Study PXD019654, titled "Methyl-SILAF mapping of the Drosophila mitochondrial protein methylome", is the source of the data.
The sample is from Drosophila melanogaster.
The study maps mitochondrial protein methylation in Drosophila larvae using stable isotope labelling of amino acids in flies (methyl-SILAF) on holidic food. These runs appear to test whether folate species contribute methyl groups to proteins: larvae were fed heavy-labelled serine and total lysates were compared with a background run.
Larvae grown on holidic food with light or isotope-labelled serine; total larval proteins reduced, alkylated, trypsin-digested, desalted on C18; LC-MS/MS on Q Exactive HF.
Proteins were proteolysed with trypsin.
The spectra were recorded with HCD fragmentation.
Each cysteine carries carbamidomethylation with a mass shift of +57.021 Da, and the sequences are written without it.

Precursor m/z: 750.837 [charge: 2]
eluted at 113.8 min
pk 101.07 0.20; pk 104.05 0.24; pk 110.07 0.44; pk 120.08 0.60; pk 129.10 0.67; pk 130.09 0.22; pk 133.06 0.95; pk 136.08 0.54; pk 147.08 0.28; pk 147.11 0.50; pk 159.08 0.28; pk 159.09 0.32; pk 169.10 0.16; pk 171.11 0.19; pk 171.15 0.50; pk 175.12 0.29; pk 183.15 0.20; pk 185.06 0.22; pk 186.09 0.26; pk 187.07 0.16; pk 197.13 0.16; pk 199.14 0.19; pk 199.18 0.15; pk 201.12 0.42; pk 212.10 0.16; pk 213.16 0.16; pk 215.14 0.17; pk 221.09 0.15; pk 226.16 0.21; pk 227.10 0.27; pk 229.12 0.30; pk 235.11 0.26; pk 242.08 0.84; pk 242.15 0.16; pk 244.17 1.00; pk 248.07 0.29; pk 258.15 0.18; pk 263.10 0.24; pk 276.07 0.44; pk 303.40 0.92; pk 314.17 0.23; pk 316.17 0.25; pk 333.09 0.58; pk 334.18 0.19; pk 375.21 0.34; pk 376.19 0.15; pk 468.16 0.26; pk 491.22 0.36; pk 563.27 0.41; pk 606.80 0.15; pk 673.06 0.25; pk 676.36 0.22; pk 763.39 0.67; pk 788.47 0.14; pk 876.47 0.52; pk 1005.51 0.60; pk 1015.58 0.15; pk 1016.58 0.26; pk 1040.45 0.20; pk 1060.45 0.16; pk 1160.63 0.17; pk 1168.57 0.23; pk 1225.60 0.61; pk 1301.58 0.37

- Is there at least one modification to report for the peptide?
  No, none.

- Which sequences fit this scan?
  DCGYEISLGMMPK - 0.99

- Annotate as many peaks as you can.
  147.11,y1
244.17,y2
375.21,y3
563.27,y5
676.36,y6
763.39,y7
876.47,y8
1005.51,y9
1168.57,y10
1225.60,y11
276.07,b2
333.09,b3
129.10,y1-H2O
130.09,y1-NH3
226.16,y2-H2O
248.07,a2
258.15,internal SLG
104.05,Imm-M
136.08,Imm-Y

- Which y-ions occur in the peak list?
  y1, y2, y3, y5, y6, y7, y8, y9, y10 and y11.